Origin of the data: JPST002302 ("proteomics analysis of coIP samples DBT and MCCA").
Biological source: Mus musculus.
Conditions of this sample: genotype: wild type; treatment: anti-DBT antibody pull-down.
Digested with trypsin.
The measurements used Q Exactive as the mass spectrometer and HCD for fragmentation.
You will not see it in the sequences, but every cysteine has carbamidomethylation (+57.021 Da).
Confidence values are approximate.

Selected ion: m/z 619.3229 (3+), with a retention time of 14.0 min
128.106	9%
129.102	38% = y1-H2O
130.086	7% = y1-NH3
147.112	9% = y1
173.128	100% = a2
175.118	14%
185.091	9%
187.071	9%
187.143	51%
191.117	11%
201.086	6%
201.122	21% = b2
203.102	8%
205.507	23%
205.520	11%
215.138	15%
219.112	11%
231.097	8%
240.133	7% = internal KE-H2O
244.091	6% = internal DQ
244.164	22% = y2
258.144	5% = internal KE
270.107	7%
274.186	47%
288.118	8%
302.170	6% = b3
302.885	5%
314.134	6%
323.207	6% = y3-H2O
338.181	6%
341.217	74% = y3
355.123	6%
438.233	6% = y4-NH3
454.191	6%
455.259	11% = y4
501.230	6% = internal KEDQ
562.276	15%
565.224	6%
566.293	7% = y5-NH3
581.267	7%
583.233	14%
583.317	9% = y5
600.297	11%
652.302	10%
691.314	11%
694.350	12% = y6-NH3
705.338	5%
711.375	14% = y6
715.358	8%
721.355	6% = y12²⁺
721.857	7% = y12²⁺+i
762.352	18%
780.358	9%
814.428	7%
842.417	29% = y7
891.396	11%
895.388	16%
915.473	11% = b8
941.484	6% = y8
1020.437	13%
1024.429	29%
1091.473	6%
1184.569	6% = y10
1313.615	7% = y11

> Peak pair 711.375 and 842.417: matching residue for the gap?
The spacing of 131.042 matches methionine (M), whose residue mass is 131.040.

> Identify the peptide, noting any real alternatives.
TVTIKEDQVMQQNPPK
Confidence in the match: 0.99
Alternatives: none close
Further peaks fit a co-eluting peptide: TLEDQANEYR, 2+, precursor 619.78. Ions: y1 175.118, b2 215.138, y2 338.181, y4 581.267, y5 652.302, y6 780.358, y7 895.388, y8 1024.429